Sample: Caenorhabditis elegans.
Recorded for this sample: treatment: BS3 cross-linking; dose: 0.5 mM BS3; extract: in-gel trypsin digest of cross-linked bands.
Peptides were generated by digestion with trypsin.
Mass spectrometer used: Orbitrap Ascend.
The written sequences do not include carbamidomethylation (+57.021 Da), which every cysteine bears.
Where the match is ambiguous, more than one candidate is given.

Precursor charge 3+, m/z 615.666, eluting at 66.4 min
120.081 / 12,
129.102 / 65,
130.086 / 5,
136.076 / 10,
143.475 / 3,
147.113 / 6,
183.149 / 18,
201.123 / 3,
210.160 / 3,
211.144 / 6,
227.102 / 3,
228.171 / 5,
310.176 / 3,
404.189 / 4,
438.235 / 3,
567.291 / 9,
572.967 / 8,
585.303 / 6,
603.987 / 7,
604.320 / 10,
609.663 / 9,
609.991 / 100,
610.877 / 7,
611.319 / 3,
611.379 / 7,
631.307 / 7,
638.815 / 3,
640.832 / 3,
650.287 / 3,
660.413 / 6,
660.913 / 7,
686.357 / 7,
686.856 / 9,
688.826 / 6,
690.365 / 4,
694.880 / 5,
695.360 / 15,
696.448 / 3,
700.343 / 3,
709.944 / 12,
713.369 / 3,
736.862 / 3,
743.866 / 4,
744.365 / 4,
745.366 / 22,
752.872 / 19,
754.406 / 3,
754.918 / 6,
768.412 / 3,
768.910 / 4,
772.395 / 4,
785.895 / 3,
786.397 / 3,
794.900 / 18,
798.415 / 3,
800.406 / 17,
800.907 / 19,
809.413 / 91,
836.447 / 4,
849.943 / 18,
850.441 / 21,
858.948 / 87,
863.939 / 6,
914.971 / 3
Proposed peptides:
1. KVIDLIVQELAQFYK and a calcium ion in place of two protons (+37.947 Da), position not fixed by the fragments	highly likely, 90%
Source protein: Condensin complex subunit capg-1 (capg-1, G5EFJ4)
Location: 611-625
Protein's organism: Caenorhabditis elegans
Precursor neutral mass: 1843.976 Da
What each peak is: 120.081: imm. F; 129.102: y1-H2O; 130.086: y1-NH3; 136.076: imm. Y; 147.113: y1; 210.160: b2-H2O; 211.144: b2-NH3; 228.171: b2; 310.176: y2; 567.291: y4-H2O; 572.967: y14 3+; 585.303: y4; 609.663: p-H2O 3+; 609.991: p-NH3 3+; 638.815: y10 2+; 686.357: b12-NH3 2+; 686.856: b12-NH3 2+ iso1; 694.880: b12 2+; 695.360: y11 2+; 743.866: y12-H2O 2+; 744.365: y12-NH3 2+; 752.872: y12 2+; 768.412: b13 2+; 768.910: b13 2+ iso1; 800.406: y13-H2O 2+; 800.907: y13-NH3 2+; 809.413: y13 2+; 849.943: b14 2+; 850.441: y14-NH3 2+; 858.948: y14 2+